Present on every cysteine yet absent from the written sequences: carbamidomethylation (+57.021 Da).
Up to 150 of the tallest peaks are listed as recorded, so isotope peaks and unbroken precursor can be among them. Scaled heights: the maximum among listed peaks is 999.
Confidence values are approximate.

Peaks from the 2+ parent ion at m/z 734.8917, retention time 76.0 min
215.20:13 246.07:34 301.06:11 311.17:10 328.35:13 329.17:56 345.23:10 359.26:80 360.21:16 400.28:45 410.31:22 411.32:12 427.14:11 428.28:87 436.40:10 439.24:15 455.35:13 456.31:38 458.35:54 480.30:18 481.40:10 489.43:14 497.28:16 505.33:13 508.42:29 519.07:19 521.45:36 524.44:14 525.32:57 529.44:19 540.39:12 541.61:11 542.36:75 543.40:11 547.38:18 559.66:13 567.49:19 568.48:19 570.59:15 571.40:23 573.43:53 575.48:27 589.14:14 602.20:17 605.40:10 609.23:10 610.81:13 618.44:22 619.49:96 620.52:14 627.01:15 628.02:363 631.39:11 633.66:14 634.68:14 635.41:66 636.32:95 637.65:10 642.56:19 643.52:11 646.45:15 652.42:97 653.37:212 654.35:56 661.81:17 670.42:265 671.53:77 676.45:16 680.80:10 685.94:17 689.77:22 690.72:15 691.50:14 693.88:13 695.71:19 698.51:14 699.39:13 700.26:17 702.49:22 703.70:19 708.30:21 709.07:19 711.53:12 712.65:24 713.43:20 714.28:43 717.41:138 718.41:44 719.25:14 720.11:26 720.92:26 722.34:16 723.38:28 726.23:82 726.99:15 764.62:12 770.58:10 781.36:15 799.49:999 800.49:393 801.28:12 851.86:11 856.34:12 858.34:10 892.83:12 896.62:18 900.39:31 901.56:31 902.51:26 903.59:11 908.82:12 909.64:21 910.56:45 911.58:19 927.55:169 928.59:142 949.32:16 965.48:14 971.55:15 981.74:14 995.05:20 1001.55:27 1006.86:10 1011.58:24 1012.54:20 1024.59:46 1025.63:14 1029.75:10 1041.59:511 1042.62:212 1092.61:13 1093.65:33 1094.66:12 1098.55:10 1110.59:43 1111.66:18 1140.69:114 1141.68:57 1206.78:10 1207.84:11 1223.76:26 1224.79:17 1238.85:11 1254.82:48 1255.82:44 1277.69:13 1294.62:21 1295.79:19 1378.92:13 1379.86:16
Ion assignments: 246.07 [y2] | 329.17 [b3] | 359.26 [y3] | 360.21 [y3 13C] | 410.31 [b4-18] | 428.28 [b4] | 458.35 [y4] | 521.45 [y9^2] | 525.32 [b5-17] | 542.36 [b5] | 543.40 [b5 13C] | 573.43 [y5] | 628.02 [y11^2] | 652.42 [b6-18] | 653.37 [b6-17] | 654.35 [b6-17 13C] | 670.42 [b6] | 671.53 [b6 13C] | 702.49 [y6] | 726.23 [precursor-18^2] | 799.49 [y7] | 800.49 [y7 13C] | 909.64 [y8-18] | 910.56 [y8-17] | 911.58 [y8-17 13C] | 927.55 [y8] | 1011.58 [b9] | 1024.59 [y9-17] | 1025.63 [y9-17 13C] | 1041.59 [y9] | 1042.62 [y9 13C] | 1093.65 [b10-17] | 1094.66 [b10-17 13C] | 1110.59 [b10] | 1111.66 [b10 13C] | 1140.69 [y10] | 1141.68 [y10 13C] | 1223.76 [b11] | 1224.79 [b11 13C] | 1254.82 [y11] | 1255.82 [y11 13C] | 1294.62 [b12] | 1295.79 [b12 13C]
Candidate: TLNVNQPEDVLAR
Confidence: 99%
Modifications: none
Molecular formula: C62H105N19O22
Monoisotopic mass: 1467.7682 Da
Error: +0.5 ppm
Neutral mass: 1467.769 Da
Order not fixed by the main ion series: T1-L2

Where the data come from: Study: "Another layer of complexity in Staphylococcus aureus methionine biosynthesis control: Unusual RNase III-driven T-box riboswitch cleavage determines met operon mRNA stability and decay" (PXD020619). The origin of the sample is Staphylococcus aureus subsp. aureus str. Newman. Protein digestion was performed with trypsin. Note that fragmentation was by CID. Fragments were measured at unit resolution, so match them within 0.5 m/z.